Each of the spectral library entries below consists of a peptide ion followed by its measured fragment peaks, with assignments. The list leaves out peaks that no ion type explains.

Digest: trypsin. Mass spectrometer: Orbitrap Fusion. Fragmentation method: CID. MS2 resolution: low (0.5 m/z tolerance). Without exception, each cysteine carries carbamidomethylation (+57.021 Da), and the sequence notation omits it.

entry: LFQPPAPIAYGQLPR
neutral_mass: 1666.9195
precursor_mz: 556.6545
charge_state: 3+
peaks:
  - {mass_to_charge: 261.19, ab: 203, ann: "b2"}
  - {mass_to_charge: 272.14, ab: 327, ann: "y2"}
  - {mass_to_charge: 376.20, ab: 263, ann: "b7^2+"}
  - {mass_to_charge: 385.33, ab: 302, ann: "y3"}
  - {mass_to_charge: 389.23, ab: 417, ann: "b3"}
  - {mass_to_charge: 403.06, ab: 268, ann: "y7^2+"}
  - {mass_to_charge: 433.09, ab: 402, ann: "b8^2+"}
  - {mass_to_charge: 468.58, ab: 561, ann: "b9^2+"}
  - {mass_to_charge: 507.88, ab: 151, ann: "y9^2+"}
  - {mass_to_charge: 513.30, ab: 333, ann: "y4"}
  - {mass_to_charge: 570.41, ab: 999, ann: "y5"}
  - {mass_to_charge: 571.30, ab: 316, ann: "y5 isotope"}
  - {mass_to_charge: 640.45, ab: 698, ann: "y12^2+"}
  - {mass_to_charge: 654.28, ab: 177, ann: "b6"}
  - {mass_to_charge: 704.55, ab: 542, ann: "y13^2+"}
  - {mass_to_charge: 733.44, ab: 649, ann: "y6"}
  - {mass_to_charge: 864.56, ab: 136, ann: "b8"}
Assignment confidence: 99%

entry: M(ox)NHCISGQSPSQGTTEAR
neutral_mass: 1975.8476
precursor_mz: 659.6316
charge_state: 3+
peaks:
  - {mass_to_charge: 472.67, ab: 217, ann: "b8^2+"}
  - {mass_to_charge: 474.06, ab: 999, ann: "y9^2+"}
  - {mass_to_charge: 516.40, ab: 437, ann: "b9^2+"}
  - {mass_to_charge: 517.58, ab: 812, ann: "y10^2+"}
  - {mass_to_charge: 577.24, ab: 157, ann: "y5"}
  - {mass_to_charge: 608.61, ab: 223, ann: "b11^2+"}
  - {mass_to_charge: 609.89, ab: 87, ann: "y12^2+"}
  - {mass_to_charge: 634.24, ab: 724, ann: "y6"}
  - {mass_to_charge: 751.44, ab: 94, ann: "b14^2+"}
  - {mass_to_charge: 762.61, ab: 378, ann: "y7"}
  - {mass_to_charge: 944.41, ab: 136, ann: "b8"}
  - {mass_to_charge: 946.50, ab: 322, ann: "y9"}
  - {mass_to_charge: 947.65, ab: 120, ann: "y9 isotope"}
  - {mass_to_charge: 1031.37, ab: 531, ann: "b9"}
Assignment confidence: 99%

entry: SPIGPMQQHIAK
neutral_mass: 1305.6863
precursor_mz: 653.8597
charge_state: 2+
peaks:
  - {mass_to_charge: 218.05, ab: 129, ann: "y2"}
  - {mass_to_charge: 280.09, ab: 147, ann: "b3-H2O"}
  - {mass_to_charge: 298.16, ab: 70, ann: "b3"}
  - {mass_to_charge: 355.25, ab: 131, ann: "b4"}
  - {mass_to_charge: 468.25, ab: 86, ann: "y4"}
  - {mass_to_charge: 476.99, ab: 200, ann: "y8^2+"}
  - {mass_to_charge: 505.35, ab: 443, ann: "y9^2+"}
  - {mass_to_charge: 562.05, ab: 338, ann: "y10^2+"}
  - {mass_to_charge: 583.45, ab: 77, ann: "b6"}
  - {mass_to_charge: 610.45, ab: 269, ann: "y11^2+"}
  - {mass_to_charge: 644.81, ab: 999, ann: "prec-H2O^2+"}
  - {mass_to_charge: 724.36, ab: 194, ann: "y6"}
  - {mass_to_charge: 821.48, ab: 71, ann: "b8-H2O"}
  - {mass_to_charge: 952.57, ab: 371, ann: "y8"}
  - {mass_to_charge: 953.60, ab: 157, ann: "y8 isotope"}
  - {mass_to_charge: 976.50, ab: 78, ann: "b9"}
  - {mass_to_charge: 1009.58, ab: 540, ann: "y9"}
  - {mass_to_charge: 1010.55, ab: 315, ann: "y9 isotope"}
  - {mass_to_charge: 1089.45, ab: 141, ann: "b10"}
  - {mass_to_charge: 1122.60, ab: 104, ann: "y10"}
Assignment confidence: 99%